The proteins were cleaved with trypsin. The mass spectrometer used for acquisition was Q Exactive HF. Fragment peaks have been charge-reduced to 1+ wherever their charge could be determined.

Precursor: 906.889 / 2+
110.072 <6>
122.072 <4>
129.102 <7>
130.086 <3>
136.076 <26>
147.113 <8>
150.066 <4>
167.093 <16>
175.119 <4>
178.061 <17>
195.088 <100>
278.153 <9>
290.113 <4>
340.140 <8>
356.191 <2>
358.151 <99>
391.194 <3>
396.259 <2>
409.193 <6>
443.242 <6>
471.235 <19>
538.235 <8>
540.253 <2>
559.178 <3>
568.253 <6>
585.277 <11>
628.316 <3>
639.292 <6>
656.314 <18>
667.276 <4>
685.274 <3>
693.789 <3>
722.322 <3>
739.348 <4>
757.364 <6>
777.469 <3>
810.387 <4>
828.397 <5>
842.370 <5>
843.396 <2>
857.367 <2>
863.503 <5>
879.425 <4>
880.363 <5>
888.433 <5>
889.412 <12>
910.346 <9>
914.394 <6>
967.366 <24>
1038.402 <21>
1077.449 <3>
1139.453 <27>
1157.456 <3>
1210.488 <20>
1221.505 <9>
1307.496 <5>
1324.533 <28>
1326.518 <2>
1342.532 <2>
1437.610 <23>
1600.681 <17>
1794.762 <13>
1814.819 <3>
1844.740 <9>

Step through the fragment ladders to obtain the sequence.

Precursor: m/z 906.889; charge: 2+; neutral mass: 1811.763 Da.

Here is the y series, read from the C-terminus and starting from water plus a proton (19.018):
y1 147.113: +128.095 = K
y2 278.153: +131.040 = M
y3 409.193: +131.040 = M
y4 538.235: +129.042 = E
y5 667.276: +129.041 = E
y? 1157.456: +490.180 = a gap of unknown composition
y? 1342.532: +185.076 = a gap that could be A + N, or G + Q
Spacing between the final y ion and MH+: 470.24 = a gap of unknown composition

Start at 1.007 (a proton) and follow the b series from the N-terminus:
b2 195.088: +194.081 = a gap that could be G + H
b3 358.151: +163.063 = Y
b4 471.235: +113.084 = L/I
b5 585.277: +114.042 = N
b6 656.314: +71.037 = A
b7 757.364: +101.050 = T
b8 828.397: +71.033 = A

The complement of y 667.276 lies 318.11 from b 828.397: a gap of unknown composition

Reading, N- to C-terminus: <gap 194.081>YLNATA<gap 318.11>EEMMK (unresolved stretches are given as masses). L is written for L/I.

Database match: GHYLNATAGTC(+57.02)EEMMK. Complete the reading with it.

194.081: GH, 194.080 by calculation
318.11: GTC(+57.02), 318.100 by calculation
Calculated mass 1811.764 Da; observed 1811.763 Da.

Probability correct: 99%
Peak assignments: 110.072 [immonium H], 129.102 [y1-18], 130.086 [y1-17], 136.076 [immonium Y], 147.113 [y1], 167.093 [a2], 195.088 [b2], 278.153 [y2], 340.140 [b3-18], 358.151 [b3], 391.194 [internal YLN], 409.193 [y3], 443.242 [a4], 471.235 [b4], 538.235 [y4], 568.253 [b5-17], 585.277 [b5], 628.316 [a6], 639.292 [b6-17], 656.314 [b6], 667.276 [y5], 693.789 [b13-18^2], 739.348 [b7-18], 757.364 [b7], 810.387 [b8-18], 828.397 [b8], 910.346 [y7-18], 967.366 [y8-18], 1038.402 [y9-18], 1139.453 [y10-18], 1157.456 [y10], 1210.488 [y11-18], 1324.533 [y12-18], 1342.532 [y12], 1437.610 [y13-18], 1600.681 [y14-18]